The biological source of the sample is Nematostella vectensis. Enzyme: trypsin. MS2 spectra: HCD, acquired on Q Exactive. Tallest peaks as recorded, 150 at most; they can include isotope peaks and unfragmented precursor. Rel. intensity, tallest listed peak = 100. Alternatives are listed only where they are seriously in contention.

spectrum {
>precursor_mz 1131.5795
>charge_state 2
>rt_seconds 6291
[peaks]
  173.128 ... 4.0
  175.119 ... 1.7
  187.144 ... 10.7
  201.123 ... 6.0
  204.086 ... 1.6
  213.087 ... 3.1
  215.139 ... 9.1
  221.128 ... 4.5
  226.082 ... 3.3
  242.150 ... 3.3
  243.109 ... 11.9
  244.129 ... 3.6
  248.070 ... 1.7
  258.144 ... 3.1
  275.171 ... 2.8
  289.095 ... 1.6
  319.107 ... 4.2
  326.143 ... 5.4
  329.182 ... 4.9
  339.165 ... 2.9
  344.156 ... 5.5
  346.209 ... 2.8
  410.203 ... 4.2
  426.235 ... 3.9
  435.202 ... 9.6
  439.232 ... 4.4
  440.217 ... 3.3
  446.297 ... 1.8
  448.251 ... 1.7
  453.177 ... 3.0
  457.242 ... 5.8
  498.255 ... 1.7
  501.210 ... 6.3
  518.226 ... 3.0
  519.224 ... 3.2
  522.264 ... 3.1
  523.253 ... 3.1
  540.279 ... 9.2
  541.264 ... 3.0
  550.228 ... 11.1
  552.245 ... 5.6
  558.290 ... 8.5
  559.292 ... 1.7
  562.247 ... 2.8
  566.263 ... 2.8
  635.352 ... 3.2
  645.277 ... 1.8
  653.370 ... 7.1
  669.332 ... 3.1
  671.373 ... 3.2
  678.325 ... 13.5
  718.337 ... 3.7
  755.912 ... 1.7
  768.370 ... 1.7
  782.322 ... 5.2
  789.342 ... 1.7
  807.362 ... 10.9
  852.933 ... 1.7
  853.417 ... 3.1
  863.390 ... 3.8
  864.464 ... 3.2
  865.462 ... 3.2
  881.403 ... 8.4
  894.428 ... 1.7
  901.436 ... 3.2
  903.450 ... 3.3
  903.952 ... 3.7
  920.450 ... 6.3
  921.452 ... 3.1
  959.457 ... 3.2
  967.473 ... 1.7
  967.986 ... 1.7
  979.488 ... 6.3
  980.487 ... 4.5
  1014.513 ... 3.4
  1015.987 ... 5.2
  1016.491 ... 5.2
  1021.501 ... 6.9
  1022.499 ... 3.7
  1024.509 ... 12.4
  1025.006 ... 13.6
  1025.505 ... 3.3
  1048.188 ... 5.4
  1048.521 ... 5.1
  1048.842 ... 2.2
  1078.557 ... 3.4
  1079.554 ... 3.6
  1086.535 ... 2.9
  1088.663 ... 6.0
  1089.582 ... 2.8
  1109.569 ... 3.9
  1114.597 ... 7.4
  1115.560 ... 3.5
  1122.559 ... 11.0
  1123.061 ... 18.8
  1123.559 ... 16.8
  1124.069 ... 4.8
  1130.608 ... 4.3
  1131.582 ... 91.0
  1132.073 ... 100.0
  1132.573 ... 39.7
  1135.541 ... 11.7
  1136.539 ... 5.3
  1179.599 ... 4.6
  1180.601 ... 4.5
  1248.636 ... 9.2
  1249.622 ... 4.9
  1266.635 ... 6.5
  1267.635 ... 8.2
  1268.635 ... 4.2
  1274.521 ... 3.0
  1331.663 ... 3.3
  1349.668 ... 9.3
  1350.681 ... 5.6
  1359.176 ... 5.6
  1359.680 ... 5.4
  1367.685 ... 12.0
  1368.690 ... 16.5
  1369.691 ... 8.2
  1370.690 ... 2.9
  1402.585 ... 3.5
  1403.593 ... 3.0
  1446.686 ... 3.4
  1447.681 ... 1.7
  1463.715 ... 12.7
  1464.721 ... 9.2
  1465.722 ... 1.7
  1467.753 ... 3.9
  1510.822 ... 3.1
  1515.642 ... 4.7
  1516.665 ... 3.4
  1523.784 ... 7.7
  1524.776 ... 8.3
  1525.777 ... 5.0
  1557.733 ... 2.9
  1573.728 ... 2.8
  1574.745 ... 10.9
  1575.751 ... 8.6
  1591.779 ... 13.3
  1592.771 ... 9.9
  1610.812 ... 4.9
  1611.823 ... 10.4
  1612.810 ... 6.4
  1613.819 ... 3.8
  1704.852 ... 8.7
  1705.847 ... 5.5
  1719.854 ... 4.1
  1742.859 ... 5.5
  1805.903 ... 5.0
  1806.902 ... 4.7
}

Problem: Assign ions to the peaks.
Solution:
p-NH3++ 1123.061
p-NH3++ M+1 1123.559
y17++ M+1 1025.006
y5+ 678.325
y13+ 1591.779
y12+ 1463.715
y17++ 1024.509
internal-NQ 243.109
y9+ 1135.541
y4+ 550.228
p-H2O++ 1122.559
y13-NH3+ 1574.745
y6+ 807.362
a2+ 187.144
y13+ M+1 1592.771
y3+ 435.202
y11+ 1349.668
b5-H2O+ 540.279
y12+ M+1 1464.721
y10+ 1248.636
b2+ 215.139
y14+ 1704.852
y13-NH3+ M+1 1575.751
b5+ 558.290
b6-H2O+ 653.370
y8+ 1021.501
y7+ 920.450
b4+ 457.242
y11+ M+1 1350.681
y14+ M+1 1705.847
internal-NQT 344.156
internal-NQT-H2O 326.143
y9+ M+1 1136.539
y17-NH3++ M+1 1016.491
y17-NH3++ 1015.987
y15+ 1805.903
b3+ 329.182
p-NH3++ M+2 1124.069
y15+ M+1 1806.902
b4-H2O+ 439.232
y8+ M+1 1022.499
y15++ M+1 903.952
internal-KD 244.129
b9+ 1014.513
y12-NH3+ 1446.686
internal-IQ 242.150
y15++ 903.450
y17++ M+2 1025.505
y11-H2O+ 1331.663
b4-NH3+ 440.217
b6+ 671.373
y7+ M+1 921.452
y2-NH3+ 258.144
b5-NH3+ 541.264
y2+ 275.171
y14++ 852.933
b5+ M+1 559.292
y12-NH3+ M+1 1447.681
y12+ M+2 1465.722
internal-C(+57.02)Q 289.095

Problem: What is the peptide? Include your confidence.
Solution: TINQTIQNTLNTLEKDC(+57.02)QK
Match probability: 99%
Other possibilities: -